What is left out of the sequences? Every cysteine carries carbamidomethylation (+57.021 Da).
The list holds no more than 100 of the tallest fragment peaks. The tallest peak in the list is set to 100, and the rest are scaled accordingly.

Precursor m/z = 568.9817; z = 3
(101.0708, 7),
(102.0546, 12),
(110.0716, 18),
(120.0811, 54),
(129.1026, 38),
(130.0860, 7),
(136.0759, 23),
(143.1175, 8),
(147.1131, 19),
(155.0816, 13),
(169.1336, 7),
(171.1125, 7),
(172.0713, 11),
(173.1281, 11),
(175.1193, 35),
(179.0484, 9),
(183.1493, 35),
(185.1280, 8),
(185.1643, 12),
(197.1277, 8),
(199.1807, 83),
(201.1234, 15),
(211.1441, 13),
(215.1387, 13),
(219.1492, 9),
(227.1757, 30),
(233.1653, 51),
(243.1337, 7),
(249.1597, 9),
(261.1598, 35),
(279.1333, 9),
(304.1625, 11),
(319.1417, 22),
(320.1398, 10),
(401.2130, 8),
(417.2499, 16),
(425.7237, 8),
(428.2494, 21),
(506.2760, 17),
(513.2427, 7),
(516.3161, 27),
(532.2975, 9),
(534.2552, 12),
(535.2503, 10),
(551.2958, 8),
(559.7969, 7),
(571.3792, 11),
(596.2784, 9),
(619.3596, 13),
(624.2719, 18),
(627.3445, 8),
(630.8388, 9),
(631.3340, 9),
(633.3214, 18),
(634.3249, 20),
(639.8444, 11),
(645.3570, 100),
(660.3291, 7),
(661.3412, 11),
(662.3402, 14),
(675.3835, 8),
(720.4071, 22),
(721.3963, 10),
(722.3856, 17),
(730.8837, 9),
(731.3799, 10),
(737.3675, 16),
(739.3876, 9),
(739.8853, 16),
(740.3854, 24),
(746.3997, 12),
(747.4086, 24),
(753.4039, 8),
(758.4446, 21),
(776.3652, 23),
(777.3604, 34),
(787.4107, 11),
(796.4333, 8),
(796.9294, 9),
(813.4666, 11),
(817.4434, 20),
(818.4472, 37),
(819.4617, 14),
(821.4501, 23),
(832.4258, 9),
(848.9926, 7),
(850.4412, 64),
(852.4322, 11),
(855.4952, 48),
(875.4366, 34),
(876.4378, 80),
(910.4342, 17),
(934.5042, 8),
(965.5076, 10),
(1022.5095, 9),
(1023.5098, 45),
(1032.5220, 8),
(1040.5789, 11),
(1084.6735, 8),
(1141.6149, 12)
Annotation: 175.1193 (y1 +R), 304.1625 (y2 +E), 417.2499 (y3 +I), 516.3161 (y4 +V), 645.3570 (y5 +E), 758.4446 (y6 +I), 855.4952 (y7 +P), 428.2494 (y7(2+)), 1040.5789 (y9 +GQ), 1141.6149 (y10 +T), 639.8444 (y11(2+) +H), 739.8853 (y13(2+) +AE), 796.4333 (y14(2+) +L), 227.1757 (b2 +LL), 722.3856 (b7), 850.4412 (b8 +Q), 425.7237 (b8(2+)), 627.3445 (y5-18), 630.8388 (y11-18(2+)), 631.3340 (y11-17(2+)), 730.8837 (y13-18(2+)), 731.3799 (y13-17(2+)), 832.4258 (b8-18), 199.1807 (a2), 101.0708 (immonium Q), 102.0546 (immonium E), 110.0716 (immonium H), 740.3854 (y13(2+) M+1), 796.9294 (y14(2+) M+1)
Proposed peptide: LLAEHTGQPIEVIER - 99%
Elemental formula: C75H125N21O24 | Monoisotopic mass: 1703.9206 Da | Error: +1.5 ppm | Explained intensity: 36% | Bond coverage: 13 of 14 | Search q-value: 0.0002 | Source protein: ATP-dependent Clp protease proteolytic subunit (clpP, Q9KQS6) | Position in protein: 158-172 | Organism: Vibrio cholerae | Neutral mass: 1703.923 Da | Order taken from the database: A3-E4

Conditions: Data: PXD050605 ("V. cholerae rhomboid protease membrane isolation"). The biological material was derived from Vibrio cholerae O1 biovar El Tor str. N16961. Conditions of this sample: strain: N16961; material: membrane fraction; fraction: gel band 10. Proteolytic enzyme: trypsin. For these measurements the instrument was Orbitrap Fusion Lumos.